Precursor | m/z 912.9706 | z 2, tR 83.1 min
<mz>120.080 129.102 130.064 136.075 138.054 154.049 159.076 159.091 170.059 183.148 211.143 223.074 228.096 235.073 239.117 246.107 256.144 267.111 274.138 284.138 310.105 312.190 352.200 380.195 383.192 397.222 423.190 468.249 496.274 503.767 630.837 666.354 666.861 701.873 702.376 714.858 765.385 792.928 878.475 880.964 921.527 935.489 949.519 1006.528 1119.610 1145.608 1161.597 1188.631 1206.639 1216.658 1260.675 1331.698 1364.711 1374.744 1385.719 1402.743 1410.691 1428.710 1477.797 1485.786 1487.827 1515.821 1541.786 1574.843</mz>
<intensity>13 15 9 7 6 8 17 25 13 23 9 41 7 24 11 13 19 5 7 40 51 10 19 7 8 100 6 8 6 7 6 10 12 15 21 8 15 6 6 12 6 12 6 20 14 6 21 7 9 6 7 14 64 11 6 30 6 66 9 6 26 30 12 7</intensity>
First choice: WPIPGERIPDVAALSM(+15.99)G
Conf.: 0.99
Error: +1.4 ppm
Share of listed intensity explained: 75%
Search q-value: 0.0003
Species: Homo sapiens
Precursor neutral mass: 1823.927 Da
Assignments: y2 = 223.074 | y3 = 310.105 | y4 = 423.190 | y14 = 1428.710 | y14 2+ = 714.858 | y15 = 1541.786 | b2 = 284.138 | b3 = 397.222 | b8 = 949.519 | b10 = 1161.597 | b11 = 1260.675 | b11 2+ = 630.837 | b12 = 1331.698 | b12 2+ = 666.354 | b13 = 1402.743 | b13 2+ = 701.873 | b14 = 1515.821 | y2-CH4SO = 159.076 | y3-CH4SO = 246.107 | y14-CH4SO = 1364.711 | y14-H2O = 1410.691 | y15-CH4SO = 1477.797 | y16-CH4SO = 1574.843 | b13-NH3 = 1385.719 | b15-H2O 2+ = 792.928 | a2 = 256.144 | a8 = 921.527 | a13 = 1374.744 | a14 = 1487.827 | p-CH4SO 2+ = 880.964 | int. PI-CO = 183.148 | int. PI = 211.143 | int. SM(+15.99) = 235.073 | int. PDVA = 383.192 | imm(W) = 159.091 | b12 2+ isotope = 666.861 | b13 2+ isotope = 702.376

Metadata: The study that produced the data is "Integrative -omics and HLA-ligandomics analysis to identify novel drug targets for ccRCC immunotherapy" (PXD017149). This sample is of Homo sapiens origin. The sample: material: tumor tissue; clinical group: clear cell renal cell carcinoma; extract: HLA class II peptides (Tü39 and L243 immunoprecipitation). There was no protease digestion in this experiment. Spectra were acquired by HCD fragmentation; the instrument was LTQ Orbitrap.